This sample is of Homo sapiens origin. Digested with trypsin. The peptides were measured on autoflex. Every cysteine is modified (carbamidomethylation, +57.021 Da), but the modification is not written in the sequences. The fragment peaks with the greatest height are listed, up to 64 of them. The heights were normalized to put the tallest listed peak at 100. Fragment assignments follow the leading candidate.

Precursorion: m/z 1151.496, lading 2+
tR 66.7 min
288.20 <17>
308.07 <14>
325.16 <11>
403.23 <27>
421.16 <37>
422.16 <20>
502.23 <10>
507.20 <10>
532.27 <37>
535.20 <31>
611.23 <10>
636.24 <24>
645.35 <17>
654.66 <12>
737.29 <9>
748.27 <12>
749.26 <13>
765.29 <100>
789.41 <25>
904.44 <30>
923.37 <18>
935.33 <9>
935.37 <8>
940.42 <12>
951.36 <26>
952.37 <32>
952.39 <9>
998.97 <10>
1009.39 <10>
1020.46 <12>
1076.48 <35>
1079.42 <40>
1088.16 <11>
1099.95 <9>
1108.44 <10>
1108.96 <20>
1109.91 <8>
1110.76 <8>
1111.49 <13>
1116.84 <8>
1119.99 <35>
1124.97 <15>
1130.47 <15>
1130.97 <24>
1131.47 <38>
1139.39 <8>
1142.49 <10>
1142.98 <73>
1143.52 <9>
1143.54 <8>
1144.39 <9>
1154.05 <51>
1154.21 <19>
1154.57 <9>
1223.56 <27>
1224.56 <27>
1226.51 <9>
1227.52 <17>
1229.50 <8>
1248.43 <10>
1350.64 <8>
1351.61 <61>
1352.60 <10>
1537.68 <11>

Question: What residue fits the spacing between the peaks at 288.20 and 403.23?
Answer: A difference of 115.03 is observed; it matches aspartate (D), residue mass 115.03.

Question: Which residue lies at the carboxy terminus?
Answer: Residue: arginine (R).

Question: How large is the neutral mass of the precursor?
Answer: The expression (m/z − 1.00728) × 2 evaluates to 2300.977 Da.

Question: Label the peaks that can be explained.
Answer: y2 at 288.20, b2 at 308.07, y3 at 403.23, b3 at 421.16, a4 at 507.20, y4 at 532.27, b4 at 535.20, b5 at 636.24, y5 at 645.35, a6 at 737.29, b6-NH3 at 748.27, b6 at 765.29, y7 at 789.41, y8 at 904.44, a7 at 923.37, b7 at 951.36, y10 at 1076.48, b9 at 1079.42, prec-H2O++ at 1142.49, prec-NH3++ at 1142.98, y11 at 1223.56, y11 M+1 at 1224.56, b10 at 1226.51, y13 at 1351.61, y14 at 1537.68

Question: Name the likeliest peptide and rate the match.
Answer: M[Oxidation]CINTEWGAFGDDGSLEDIR (0.99)

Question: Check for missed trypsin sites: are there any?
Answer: Zero.

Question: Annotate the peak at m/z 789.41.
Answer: The peak at m/z 789.41 is the ion y7, which here means the last 7 residues (GSLEDIR), charge 1+.

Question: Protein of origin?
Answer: Hexokinase-1 (HK1, P19367), residues 255 to 274.

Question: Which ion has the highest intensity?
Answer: m/z: 765.29 | Ion: b6 | Description: the first 6 residues (MCINTE), charge 1+